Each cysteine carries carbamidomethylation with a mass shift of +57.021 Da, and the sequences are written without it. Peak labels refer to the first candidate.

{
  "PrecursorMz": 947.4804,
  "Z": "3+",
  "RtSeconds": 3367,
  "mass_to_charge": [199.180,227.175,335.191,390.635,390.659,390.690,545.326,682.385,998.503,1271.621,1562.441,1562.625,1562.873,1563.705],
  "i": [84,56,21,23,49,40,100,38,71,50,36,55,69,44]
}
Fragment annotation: y5 (545.326), a2 (199.180), y9 (998.503), b2 (227.175), y11 (1271.621), y13 (1563.705), y3 (335.191)
ID: LITPAEGPVVTAQYECLGCVHPISTK
Reliability: strong
PTMs: only the fixed ones | Bond coverage: 6 of 25 | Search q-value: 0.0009 | Residues the ladder does not order: T3-Q13, Y14-E15, C16-L17, G18-H21, P22-I23, S24-K26

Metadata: The sample material stems from Bos taurus. Recorded for this sample: strain: TBL20 (BL20 infected with Theileria annulata Hissar); material: extracellular vesicles from culture supernatant; treatment: Theileria annulata infection; time: 12 hours conditioning; medium: RPMI with 20% EV-depleted fetal calf serum; extract: ultracentrifugation EV pellet, tryptic digest. Peptides were produced with trypsin as the protease. Run on Q Exactive.